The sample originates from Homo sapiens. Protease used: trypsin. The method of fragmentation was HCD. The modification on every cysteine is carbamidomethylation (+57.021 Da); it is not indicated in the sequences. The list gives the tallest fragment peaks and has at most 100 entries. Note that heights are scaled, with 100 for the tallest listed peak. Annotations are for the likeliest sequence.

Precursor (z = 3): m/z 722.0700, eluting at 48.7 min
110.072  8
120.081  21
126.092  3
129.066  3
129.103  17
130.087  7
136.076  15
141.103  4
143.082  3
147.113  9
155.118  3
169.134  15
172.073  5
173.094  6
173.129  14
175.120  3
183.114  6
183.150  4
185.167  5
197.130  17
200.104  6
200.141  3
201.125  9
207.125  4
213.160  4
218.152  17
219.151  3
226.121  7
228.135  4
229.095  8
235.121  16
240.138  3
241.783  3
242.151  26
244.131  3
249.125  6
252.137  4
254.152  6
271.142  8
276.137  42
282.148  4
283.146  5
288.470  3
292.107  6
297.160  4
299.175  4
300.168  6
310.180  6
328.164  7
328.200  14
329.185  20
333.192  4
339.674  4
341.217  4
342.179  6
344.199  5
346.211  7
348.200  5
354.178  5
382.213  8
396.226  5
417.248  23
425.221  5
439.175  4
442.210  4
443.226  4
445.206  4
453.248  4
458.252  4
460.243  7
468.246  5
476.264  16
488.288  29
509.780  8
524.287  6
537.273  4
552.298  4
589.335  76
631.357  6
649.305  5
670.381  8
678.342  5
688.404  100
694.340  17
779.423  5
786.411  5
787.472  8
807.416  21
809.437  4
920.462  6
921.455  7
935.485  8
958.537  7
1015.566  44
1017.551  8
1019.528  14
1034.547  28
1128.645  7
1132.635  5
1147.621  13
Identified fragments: 147.113: y1; 218.152: y2; 346.211: y3; 417.248: y4; 488.288: y5; 589.335: y6; 688.404: y7; 787.472: y8; 958.537: y10; 1015.566: y11; 1128.645: y12; 299.175: b2; 809.437: b6; 129.103: y1-H2O; 130.087: y1-NH3; 200.141: y2-H2O; 201.125: y2-NH3; 328.200: y3-H2O; 329.185: y3-NH3; 282.148: b2-NH3; 445.206: b3-NH3; 271.142: b4-H2O^2+; 678.342: b5-H2O; 339.674: b5-H2O^2+; 920.462: b7-NH3; 460.243: b7-H2O^2+; 1019.528: b8-NH3; 509.780: b8-H2O^2+; 1132.635: b9-NH3; 143.082: a1; 172.073: GN internal; 173.094: TA internal; 185.167: VI-CO internal; 200.104: AQ internal; 207.125: PH-CO internal; 213.160: VI internal; 226.121: TAA-H2O internal; 228.135: QV internal; 229.095: GGN internal; 235.121: PH internal; 242.151: LQ internal; 244.131: TAA internal; 328.164: GGNV internal; 342.179: IGGN internal; 476.264: PHLQ internal; 110.072: immonium H; 136.076: immonium Y
Call: [+42.0106]-QKYPHLQVIGGNVVTAAQAK
Certainty: 99%
Molecular formula: C97H158N28O28 | Calculated mass: 2163.1800 Da | Error: +3.8 ppm | Share of listed intensity explained: 61% | Bonds covered: 13 of 19 | Protein: Inosine-5'-monophosphate dehydrogenase 1 (IMPDH1, P20839) | Residues: 292-311 | Organism: Homo sapiens | Residues whose order the peaks leave open: Q1-K2, Y3-L6, Q7-V8, G11-N12